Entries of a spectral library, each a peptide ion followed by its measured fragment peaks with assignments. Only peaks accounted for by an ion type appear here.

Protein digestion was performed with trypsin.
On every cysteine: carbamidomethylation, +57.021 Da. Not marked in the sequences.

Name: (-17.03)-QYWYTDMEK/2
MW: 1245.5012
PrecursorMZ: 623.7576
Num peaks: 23
104.053 5 immonium M
129.102 18 y1-H2O
130.086 9 y1-NH3
136.076 39 immonium Y
147.113 19 y1
159.091 100 immonium W
217.082 5 int(TD)
247.107 13 a2
258.144 10 y2-H2O
261.090 4 int(ME)
265.118 3 int(YT)
276.154 10 y2
348.121 4 int(TDM)
362.132 3 int(YTD-H2O)
380.145 7 int(YTD)
407.195 15 y3
433.186 6 a3
461.181 14 b3
477.165 4 int(TDME)
522.222 14 y4
768.320 6 y6-H2O
786.331 39 y6
972.409 4 y7
Confidence: very high, 99%

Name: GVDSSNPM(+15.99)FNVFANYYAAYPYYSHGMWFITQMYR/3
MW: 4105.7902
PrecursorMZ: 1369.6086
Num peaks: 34
129.102 31 a2
136.076 33 immonium Y
157.097 19 b2
175.119 23 y1
261.123 17 int(YP)
272.124 29 b3
338.181 9 y2
359.155 20 b4
386.166 8 int(SSNP)
424.183 23 int(YPY)
469.221 16 y3
511.214 18 int(PYYS)
597.276 17 y4
698.326 42 y5
735.341 9 y11²⁺
811.412 19 y6
958.484 28 y7
990.448 100 y15²⁺
1071.977 33 y16²⁺
1107.498 16 y17²⁺
1143.020 28 y18²⁺
1144.555 40 y8
1224.545 20 y19²⁺
1275.594 8 y9
1332.618 62 y10
1363.604 25 parent-H2O³⁺
1398.612 18 y22²⁺
1469.673 25 y11
1470.681 27 y11 M+1
1472.150 20 y23²⁺
1556.706 30 y12
1719.766 14 y13
1979.894 74 y15
2142.957 15 y16
Confidence: very high, 99%

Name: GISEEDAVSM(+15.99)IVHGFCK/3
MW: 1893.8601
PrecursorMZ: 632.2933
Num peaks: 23
110.071 10 immonium H
120.081 71 immonium F
129.102 22 y1-H2O
130.086 13 y1-NH3
143.117 100 a2
147.112 19 y1
171.112 25 b2
240.133 8 b3-H2O
258.144 11 b3
307.142 13 y2
316.112 11 int(EDA)
346.123 6 int(SEE)
461.149 6 int(SEED)
511.232 22 y4
547.758 16 y9²⁺
648.290 24 y5
690.323 7 y12²⁺
747.357 17 y6
754.843 9 y13²⁺
860.443 11 y7
862.882 7 y15²⁺
1030.509 17 y9-CH4SO
1094.507 25 y9
Confidence: very high, 99%

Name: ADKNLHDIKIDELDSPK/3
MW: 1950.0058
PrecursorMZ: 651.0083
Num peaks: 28
110.071 25 immonium H
129.102 100 y1-H2O
130.086 17 y1-NH3
147.112 28 y1
157.097 11 y3-H2O²⁺
159.076 8 a2
187.071 11 b2
226.154 9 y2-H2O
244.165 30 y2
315.165 11 b3
331.197 25 y3
397.692 12 b7²⁺
429.208 9 b4
522.782 14 y9²⁺
542.292 8 b5
559.307 9 y5
579.323 11 y10²⁺
645.002 10 parent-H2O³⁺
679.348 11 b6
688.353 13 y6
705.367 18 y12²⁺
794.378 25 b7
803.377 37 y7
810.913 8 b14²⁺
818.926 9 y14²⁺
907.463 16 b8
916.460 41 y8
1044.553 14 y9
Confidence: very high, 99%